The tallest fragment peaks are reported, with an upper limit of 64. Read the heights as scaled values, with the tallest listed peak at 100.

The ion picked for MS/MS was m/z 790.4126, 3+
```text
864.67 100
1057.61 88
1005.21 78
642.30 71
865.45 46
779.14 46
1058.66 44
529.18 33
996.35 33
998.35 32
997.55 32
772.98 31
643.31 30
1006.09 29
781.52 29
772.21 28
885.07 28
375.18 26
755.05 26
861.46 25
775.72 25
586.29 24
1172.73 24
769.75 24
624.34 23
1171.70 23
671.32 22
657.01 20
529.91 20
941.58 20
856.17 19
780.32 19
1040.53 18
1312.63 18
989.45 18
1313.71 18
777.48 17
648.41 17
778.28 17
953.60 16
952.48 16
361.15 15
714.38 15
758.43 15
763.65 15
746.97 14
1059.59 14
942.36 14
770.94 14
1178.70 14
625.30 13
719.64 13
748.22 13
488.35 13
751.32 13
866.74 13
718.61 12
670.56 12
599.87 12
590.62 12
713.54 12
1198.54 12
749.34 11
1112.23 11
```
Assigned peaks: 375.18 (y3), 488.35 (y4), 748.22 (y6), 861.46 (y7), 1057.61 (y9), 529.18 (y9²⁺), 1171.70 (y10), 586.29 (y10²⁺), 864.67 (y16²⁺), 1005.21 (y19²⁺), 361.15 (b3), 642.30 (b6), 1198.54 (b12), 599.87 (b12²⁺), 1312.63 (b13), 755.05 (b15²⁺), 885.07 (b17²⁺), 941.58 (b18²⁺), 998.35 (b19²⁺), 1112.23 (b21²⁺), 624.34 (b6-H2O), 1040.53 (b10 or y9-NH3), 643.31 (b6 isotope), 1058.66 (y9 isotope), 1313.71 (b13 isotope)
Peptide: VNM(+15.99)PPSPPGFSANPVIM(+15.99)LLDLK
Confidence: fairly high
Lower-ranked matches: nothing close
Modified residues: oxidation on M3 and oxidation on M17 | Error: -0.5 ppm | Explained intensity: 51% | Bond coverage: 10 of 21 | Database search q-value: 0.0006 | Precursor neutral mass: 2368.216 Da | Order not fixed by the main ion series: V1-M3, P4-S6, P7-A12, P14-V15, D20-L21

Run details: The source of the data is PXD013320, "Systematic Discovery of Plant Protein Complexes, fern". The analysed material came from Ceratopteris richardii. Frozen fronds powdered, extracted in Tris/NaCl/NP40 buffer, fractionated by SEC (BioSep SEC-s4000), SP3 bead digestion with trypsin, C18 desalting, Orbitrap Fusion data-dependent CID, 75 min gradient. The sample: run type: fraction series; material: frond extract; extract: native extract, size exclusion chromatography. Protein digestion was performed with trypsin. Instrument used: Orbitrap Fusion. MS2 resolution: low (0.5 m/z tolerance).